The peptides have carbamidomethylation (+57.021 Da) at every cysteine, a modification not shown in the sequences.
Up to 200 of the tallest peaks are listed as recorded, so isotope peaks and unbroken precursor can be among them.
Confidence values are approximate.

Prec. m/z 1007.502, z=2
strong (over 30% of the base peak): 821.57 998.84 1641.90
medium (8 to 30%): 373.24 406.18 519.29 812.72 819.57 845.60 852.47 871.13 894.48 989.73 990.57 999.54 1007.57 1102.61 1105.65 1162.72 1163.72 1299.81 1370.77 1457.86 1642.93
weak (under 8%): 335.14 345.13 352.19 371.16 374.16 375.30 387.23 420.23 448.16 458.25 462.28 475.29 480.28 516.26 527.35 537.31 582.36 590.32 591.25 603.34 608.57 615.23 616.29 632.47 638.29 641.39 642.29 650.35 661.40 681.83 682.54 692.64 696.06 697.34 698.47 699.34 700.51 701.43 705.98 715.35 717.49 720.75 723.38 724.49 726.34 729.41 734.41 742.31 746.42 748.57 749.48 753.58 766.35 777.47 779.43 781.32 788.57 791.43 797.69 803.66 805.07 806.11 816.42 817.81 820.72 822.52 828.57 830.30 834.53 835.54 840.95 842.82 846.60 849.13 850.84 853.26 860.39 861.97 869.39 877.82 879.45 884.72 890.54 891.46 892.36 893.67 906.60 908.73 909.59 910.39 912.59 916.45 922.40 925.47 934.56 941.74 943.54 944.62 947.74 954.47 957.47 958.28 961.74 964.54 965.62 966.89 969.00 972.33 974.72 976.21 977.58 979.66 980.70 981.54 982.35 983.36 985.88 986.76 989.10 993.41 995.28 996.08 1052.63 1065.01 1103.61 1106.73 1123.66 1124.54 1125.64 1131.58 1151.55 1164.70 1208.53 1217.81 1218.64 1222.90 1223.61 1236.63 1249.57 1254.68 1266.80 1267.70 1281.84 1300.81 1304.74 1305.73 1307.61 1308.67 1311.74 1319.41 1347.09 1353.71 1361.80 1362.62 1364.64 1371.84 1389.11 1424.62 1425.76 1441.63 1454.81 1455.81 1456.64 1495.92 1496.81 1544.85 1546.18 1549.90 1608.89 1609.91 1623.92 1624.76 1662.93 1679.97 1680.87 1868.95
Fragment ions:
821.57,y18++
1641.90,y18+
998.84,p-H2O++
1162.72,y13+
1642.93,y18+ 13C
1299.81,y14+
812.72,y18-H2O++
871.13,y19++
852.47,b8+
373.24,b3+
1163.72,y13+ 13C
1370.77,y15+
1105.65,y12+
1457.86,y16+
406.18,y4+
519.29,y5+
819.57,y9+
1679.97,b18+
748.57,y8+
590.32,y6+
1300.81,y14+ 13C
715.35,b7+
1608.89,b17+
1371.84,y15+ 13C
909.59,b9+
1680.87,b18+ 13C
890.54,y10+
820.72,y9+ 13C
374.16,b3+ 13C
1609.91,b17+ 13C
834.53,b8-H2O+
697.34,b7-H2O+
661.40,y7+
1544.85,y17+
1623.92,y18-H2O+
749.48,y8+ 13C
591.25,y6+ 13C
1662.93,b18-NH3+
910.39,b9+ 13C
Best hit: CLVPSSAHGTNAASAALAGMK
P(correct): 99%
Competing matches: none
PTMs: only the fixed ones; Calculated mass: 2012.9772 Da; Intensity explained: 45%; Bonds covered: 16 of 20; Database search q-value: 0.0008; Specificity: one end was not made by the enzyme

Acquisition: Origin (species): Cutibacterium granulosum DSM 20700. Cleavage enzyme: trypsin. Setup: Orbitrap Fusion Lumos, CID. Low-resolution MS/MS; allow 0.5 m/z on fragment masses.